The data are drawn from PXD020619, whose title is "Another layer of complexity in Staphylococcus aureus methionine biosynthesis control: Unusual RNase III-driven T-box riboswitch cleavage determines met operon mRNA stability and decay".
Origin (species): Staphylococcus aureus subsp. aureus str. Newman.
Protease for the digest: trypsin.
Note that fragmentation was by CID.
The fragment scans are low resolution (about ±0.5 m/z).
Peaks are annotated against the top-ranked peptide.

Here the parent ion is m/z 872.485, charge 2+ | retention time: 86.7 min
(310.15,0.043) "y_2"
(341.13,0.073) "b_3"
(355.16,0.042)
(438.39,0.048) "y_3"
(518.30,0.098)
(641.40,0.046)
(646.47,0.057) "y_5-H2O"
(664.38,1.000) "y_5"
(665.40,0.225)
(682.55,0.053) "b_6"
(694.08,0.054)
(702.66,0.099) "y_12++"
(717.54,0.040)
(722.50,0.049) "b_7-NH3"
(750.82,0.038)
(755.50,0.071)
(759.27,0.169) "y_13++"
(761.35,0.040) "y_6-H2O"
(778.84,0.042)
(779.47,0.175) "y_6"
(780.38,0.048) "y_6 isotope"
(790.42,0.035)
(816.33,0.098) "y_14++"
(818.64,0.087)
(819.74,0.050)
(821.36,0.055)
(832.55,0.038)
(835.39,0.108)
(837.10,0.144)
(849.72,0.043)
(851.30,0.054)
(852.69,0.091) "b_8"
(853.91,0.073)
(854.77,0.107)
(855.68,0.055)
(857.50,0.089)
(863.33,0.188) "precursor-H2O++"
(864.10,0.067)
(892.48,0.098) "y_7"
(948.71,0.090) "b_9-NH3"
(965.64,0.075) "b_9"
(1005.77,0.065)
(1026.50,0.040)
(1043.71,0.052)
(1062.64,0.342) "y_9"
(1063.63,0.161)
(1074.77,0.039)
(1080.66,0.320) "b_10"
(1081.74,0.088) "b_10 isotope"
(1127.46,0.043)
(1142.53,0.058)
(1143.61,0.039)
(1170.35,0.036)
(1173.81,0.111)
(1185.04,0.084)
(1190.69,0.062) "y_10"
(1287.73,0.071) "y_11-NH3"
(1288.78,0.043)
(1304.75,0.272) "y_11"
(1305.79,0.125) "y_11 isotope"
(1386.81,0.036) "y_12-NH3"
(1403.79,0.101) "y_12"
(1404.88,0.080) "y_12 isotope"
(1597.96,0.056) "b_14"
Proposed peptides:
- LNIVNQGLLDPEKYK (prob. 99%)
PTMs: none | Calculated monoisotopic mass: 1742.9567 Da | Matched intensity: 62% | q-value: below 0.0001 | Source protein: UPF0435 protein SAV1880 (SAV1880, Q99T01) | Residues: 16-30